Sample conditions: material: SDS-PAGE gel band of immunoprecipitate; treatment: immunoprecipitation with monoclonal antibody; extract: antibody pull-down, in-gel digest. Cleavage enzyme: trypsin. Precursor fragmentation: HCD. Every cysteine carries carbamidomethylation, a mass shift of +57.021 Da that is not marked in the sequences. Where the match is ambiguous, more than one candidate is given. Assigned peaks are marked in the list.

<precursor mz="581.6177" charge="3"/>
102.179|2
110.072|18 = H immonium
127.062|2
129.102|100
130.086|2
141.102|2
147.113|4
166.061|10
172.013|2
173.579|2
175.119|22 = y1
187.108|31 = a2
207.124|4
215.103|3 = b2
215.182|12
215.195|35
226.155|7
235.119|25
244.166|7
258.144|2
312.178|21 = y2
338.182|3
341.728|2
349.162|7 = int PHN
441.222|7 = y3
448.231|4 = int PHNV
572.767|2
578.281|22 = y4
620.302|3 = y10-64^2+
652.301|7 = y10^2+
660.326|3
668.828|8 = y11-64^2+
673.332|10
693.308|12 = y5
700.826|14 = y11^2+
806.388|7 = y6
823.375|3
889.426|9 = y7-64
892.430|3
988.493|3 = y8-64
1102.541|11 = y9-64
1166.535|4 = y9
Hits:
1. DVKPHNVM(ox)IDHEHR (very strong)
Mods: oxidation on M8
Elemental formula: C73H115N25O23S
Explained intensity: 47%
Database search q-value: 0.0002
Neutral mass: 1741.831 Da